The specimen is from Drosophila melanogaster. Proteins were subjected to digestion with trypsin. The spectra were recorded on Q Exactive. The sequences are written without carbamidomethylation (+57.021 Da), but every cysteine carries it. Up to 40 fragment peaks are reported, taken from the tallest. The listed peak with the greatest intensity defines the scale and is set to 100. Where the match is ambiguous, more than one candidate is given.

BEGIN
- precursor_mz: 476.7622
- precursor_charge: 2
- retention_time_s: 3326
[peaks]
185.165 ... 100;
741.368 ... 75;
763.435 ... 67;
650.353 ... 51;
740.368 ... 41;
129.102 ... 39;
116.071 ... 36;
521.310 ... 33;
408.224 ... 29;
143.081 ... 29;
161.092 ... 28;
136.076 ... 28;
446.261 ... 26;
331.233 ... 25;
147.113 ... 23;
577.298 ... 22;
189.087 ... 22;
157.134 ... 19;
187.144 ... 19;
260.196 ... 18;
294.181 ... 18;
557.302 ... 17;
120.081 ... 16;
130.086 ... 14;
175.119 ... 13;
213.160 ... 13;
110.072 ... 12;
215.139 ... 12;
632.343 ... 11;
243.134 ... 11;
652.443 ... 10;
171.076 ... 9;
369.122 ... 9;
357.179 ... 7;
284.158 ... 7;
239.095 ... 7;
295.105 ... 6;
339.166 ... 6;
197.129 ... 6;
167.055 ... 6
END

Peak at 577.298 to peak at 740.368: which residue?
Gap 163.070: tyrosine (Y), residue mass 163.063.

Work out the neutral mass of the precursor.
951.510 Da. Working: subtract the proton mass 1.00728 from the m/z, then multiply by 2.

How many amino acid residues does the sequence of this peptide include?
A total of 8 residues.

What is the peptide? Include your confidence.
VIYMN[Deamidated]ALK [secure]

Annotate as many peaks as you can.
147.113 y1 | 260.196 y2 | 331.233 y3 | 446.261 y4 | 577.298 y5 | 740.368 y6 | 213.160 b2 | 129.102 y1-H2O | 130.086 y1-NH3 | 185.165 a2 | 136.076 immonium Y

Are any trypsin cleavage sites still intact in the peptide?
None present.

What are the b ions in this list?
b2.

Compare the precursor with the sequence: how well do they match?
By calculation the m/z is 476.7622, which means an error of -0.1 ppm.

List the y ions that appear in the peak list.
y1, y2, y3, y4, y5 and y6.